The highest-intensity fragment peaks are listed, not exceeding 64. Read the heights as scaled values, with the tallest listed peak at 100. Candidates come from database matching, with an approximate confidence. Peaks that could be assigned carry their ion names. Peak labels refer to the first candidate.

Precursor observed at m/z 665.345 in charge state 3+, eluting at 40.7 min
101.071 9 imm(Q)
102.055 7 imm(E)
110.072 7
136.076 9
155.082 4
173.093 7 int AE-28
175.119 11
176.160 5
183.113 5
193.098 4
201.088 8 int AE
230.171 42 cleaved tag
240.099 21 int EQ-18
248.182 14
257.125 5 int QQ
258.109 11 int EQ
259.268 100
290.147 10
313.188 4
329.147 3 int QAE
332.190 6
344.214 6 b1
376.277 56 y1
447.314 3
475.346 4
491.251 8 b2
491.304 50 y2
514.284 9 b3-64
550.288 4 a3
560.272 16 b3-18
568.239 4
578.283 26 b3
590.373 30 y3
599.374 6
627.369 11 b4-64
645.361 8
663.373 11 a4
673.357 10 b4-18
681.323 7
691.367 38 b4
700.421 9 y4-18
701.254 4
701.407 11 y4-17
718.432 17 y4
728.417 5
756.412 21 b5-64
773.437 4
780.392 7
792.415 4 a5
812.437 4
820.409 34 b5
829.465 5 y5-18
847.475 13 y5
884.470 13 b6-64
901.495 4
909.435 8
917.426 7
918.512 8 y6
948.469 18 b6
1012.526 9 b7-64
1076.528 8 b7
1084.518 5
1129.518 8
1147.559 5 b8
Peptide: (+229.16)-NM(+15.99)SIEQQAEQVDK(+229.16), probability 99%
Monoisotopic mass: 1993.0192 Da
Share of listed intensity explained: 68%
Backbone bonds with an ion: 12 of 12
From protein: Inosine-5'-monophosphate dehydrogenase (guaB, P21879)
Location: 75-87
Neutral mass: 1993.013 Da
Stretches of unproven order: none

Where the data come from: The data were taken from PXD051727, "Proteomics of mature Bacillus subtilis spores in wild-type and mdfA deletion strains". Sample organism: Bacillus subtilis PY79. Sample conditions: strain: PY79; material: mature spores; extract: high pH reversed-phase peptide fraction; fraction: 1. Digestion protease: trypsin. The instrument was Orbitrap Fusion.